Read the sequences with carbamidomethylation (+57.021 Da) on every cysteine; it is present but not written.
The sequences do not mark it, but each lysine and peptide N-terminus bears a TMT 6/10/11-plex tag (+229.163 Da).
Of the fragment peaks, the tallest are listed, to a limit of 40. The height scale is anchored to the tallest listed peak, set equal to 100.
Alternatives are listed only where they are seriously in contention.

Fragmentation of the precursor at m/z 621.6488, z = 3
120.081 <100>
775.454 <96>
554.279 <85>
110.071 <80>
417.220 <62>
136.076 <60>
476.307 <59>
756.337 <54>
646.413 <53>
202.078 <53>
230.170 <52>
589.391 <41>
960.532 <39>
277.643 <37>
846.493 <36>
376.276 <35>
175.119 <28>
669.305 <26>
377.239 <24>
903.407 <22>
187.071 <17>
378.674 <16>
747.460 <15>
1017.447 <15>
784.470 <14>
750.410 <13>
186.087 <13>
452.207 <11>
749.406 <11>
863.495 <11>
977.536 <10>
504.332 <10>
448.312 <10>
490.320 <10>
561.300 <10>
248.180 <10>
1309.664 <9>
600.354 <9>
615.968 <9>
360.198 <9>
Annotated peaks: y1 at 175.119, y3 at 360.198, y4 at 417.220, y5 at 554.279, y5^2 at 277.643, y6 at 669.305, y7 at 756.337, y7^2 at 378.674, y8 at 903.407, y8^2 at 452.207, y9 at 1017.447, b1 at 377.239, b2 at 476.307, b3 at 589.391, b4 at 646.413, b5 at 775.454, b6 at 846.493, b7 at 960.532, b10 at 1309.664, a2 at 448.312, a5 at 747.460, precursor-17^3 at 615.968, internal AN at 186.087, internal GE at 187.071, Imm-H at 110.071, Imm-F at 120.081, tag ion at 230.170
Peptide: FVIGEANFSDHGANR
Probability correct: 99%
Share of listed intensity explained: 80%
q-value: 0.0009
Termini: one end was not made by the enzyme
Order taken from the database: A13-N14

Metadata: Material from Chryseobacterium sp. P567 was analysed. The sample: strain: WX1; material: cells; time: 24 h; medium: doxycycline degradation medium. Proteolytic enzyme: trypsin. Mass spectrometer Orbitrap Exploris 480, fragmentation HCD.